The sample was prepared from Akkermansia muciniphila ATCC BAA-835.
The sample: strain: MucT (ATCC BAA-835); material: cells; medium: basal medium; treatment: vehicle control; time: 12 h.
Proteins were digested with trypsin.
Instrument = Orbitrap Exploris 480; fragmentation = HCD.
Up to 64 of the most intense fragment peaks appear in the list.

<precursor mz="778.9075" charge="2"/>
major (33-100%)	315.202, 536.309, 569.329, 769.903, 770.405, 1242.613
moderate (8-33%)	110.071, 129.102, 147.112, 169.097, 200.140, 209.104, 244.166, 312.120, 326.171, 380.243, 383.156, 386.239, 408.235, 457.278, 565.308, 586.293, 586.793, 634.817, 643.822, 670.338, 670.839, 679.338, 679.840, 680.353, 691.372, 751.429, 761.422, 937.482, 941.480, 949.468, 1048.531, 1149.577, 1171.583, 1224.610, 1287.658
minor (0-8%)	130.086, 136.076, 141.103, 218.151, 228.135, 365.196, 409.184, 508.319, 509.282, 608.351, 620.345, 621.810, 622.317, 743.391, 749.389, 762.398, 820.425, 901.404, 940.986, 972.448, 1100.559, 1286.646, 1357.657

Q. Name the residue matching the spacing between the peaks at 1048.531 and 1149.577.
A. The residue matching the gap of 101.046 is threonine (T), residue mass 101.048.

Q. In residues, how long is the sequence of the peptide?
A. Its length is 15 residues.

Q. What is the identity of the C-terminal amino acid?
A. The residue is lysine (K).

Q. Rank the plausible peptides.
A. AKAHTVEEAYAAPAK
Probability: 99%
Also possible: none found

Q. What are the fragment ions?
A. 110.071 imm. H; 129.102 y1-H2O; 130.086 y1-NH3; 136.076 imm. Y; 141.103 int AP-CO; 147.112 y1; 169.097 int AP; 200.140 b2; 209.104 int AH; 218.151 y2; 315.202 y3; 380.243 a4; 386.239 y4; 408.235 b4; 457.278 y5; 509.282 b5; 586.293 b11^2; 586.793 b11^2 isotope; 608.351 b6; 620.345 y6; 621.810 b12^2; 622.317 b12^2 isotope; 634.817 y12-H2O^2; 643.822 y12^2; 670.338 b13^2; 670.839 y13-NH3^2; 679.338 y13^2; 679.840 y13^2 isotope; 691.372 y7; 743.391 y14^2; 769.903 precursor-H2O^2; 770.405 precursor-NH3^2; 820.425 y8; 937.482 b9; 949.468 y9; 1048.531 y10; 1149.577 y11; 1171.583 b11; 1224.610 b12-H2O; 1242.613 b12; 1286.646 y12; 1287.658 y12 isotope; 1357.657 y13

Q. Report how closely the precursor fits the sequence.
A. The calculated value is m/z 778.9070, and the resulting error is +0.6 ppm.

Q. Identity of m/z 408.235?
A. You are looking at b4 at m/z 408.235, which corresponds to the first 4 residues (AKAH), charge 1+.

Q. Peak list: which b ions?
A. b2, b4, b5, b6, b9, b11, b12 and b13.

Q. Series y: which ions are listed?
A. y1, y2, y3, y4, y5, y6, y7, y8, y9, y10, y11, y12, y13 and y14.